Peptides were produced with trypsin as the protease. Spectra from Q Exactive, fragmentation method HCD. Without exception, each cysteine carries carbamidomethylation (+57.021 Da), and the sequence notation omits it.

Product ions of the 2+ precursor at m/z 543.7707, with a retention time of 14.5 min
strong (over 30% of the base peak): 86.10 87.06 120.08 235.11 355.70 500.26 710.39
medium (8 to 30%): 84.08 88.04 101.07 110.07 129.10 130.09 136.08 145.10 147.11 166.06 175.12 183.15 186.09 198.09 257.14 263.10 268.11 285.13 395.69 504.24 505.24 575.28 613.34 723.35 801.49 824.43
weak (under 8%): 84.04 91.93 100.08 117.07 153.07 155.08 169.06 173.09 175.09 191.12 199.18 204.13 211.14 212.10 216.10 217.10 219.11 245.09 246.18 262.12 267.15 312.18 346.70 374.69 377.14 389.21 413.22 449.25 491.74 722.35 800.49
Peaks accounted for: 235.11 a2+, 710.39 y6+, 120.08 immonium F, 86.10 immonium L/I, 500.26 y4+, 87.06 immonium N, 355.70 y6++, 263.10 b2+, 175.12 y1+, 110.07 immonium H, 613.34 y5+, 88.04 a1+, 824.43 y7+, 183.15 int PL-CO, 377.14 b3+, 413.22 y3+, 211.14 int PL, 262.12 int FN, 312.18 y2+, 346.70 y6-H2O++, 245.09 b2-H2O+, 212.10 int NP
Ranking:
* DFNPLSTHR (high, 99%)
PTMs: none | Chemical formula: C47H71N15O15 | Calculated monoisotopic mass: 1085.5254 Da | Share of listed intensity explained: 60% | Protein match: Polysaccharide deacetylase (Cthe_0175, A3DBT7) | Position in protein: 312-320 | Species: Acetivibrio thermocellus | Order taken from the database: D1-F2
Further peaks fit a co-eluting peptide: GSAFFADGQGK/2 at m/z 542.76, with 147.11 y1+, 204.13 y2+, 216.10 b3+, 389.21 y4+, 504.24 y5+, 575.28 y6+, 722.35 y7+